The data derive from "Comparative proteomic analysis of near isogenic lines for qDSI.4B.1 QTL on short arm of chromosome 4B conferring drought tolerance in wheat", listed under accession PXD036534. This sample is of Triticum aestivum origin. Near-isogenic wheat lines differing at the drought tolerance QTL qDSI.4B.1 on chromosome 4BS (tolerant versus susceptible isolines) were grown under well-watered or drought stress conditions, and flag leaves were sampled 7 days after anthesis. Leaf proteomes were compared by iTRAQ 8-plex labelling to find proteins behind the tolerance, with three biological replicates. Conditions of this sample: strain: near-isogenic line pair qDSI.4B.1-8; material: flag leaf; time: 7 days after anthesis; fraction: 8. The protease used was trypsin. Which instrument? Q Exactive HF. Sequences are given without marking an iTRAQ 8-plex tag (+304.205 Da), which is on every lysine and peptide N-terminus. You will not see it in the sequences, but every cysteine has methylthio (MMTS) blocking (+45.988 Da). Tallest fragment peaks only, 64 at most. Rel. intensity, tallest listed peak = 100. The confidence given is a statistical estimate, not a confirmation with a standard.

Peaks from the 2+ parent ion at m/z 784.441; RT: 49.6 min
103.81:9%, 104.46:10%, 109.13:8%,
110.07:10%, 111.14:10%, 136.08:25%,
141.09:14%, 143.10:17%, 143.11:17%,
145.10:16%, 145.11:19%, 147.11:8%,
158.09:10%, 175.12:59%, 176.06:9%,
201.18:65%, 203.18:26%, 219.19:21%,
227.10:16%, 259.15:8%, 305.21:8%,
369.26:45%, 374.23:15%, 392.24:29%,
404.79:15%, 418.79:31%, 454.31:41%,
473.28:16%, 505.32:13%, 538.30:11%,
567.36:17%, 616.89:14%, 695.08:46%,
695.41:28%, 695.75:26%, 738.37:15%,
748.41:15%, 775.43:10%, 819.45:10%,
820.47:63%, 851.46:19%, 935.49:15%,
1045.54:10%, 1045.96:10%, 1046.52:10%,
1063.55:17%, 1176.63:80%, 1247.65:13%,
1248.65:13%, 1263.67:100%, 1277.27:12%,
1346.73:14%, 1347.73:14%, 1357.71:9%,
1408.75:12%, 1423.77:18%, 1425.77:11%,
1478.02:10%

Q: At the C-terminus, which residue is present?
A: Arginine, written R.

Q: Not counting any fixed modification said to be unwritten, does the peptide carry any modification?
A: Modifications to report: none.

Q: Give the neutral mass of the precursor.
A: Neutral mass = 2 × (m/z − 1.00728) = 1566.867 Da.

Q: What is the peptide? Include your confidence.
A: SIQDAYINAIR
Certainty: confident, 99%

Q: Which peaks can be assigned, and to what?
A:
- 136.08: Imm-Y
- 158.09: y1-NH3
- 175.12: y1
- 305.21: cleaved tag
- 392.24: b1
- 473.28: y4
- 505.32: b2
- 748.41: b4
- 775.43: parent-H2O++
- 819.45: b5
- 820.47: y7
- 935.49: y8
- 1045.54: y9-H2O
- 1046.52: y9-NH3
- 1063.55: y9
- 1176.63: y10

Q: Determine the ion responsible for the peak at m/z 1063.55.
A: At m/z 1063.55: y9, corresponding to the last 9 residues (QDAYINAIR), charge 1+.

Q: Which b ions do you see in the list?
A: b1, b2, b4 and b5.

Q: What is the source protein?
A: Phospholipase D (LOC123069109, A0A9R1JT54), residues 503 to 513; number of other genes with the same peptide: 2.

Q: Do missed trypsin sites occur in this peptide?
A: The peptide contains none.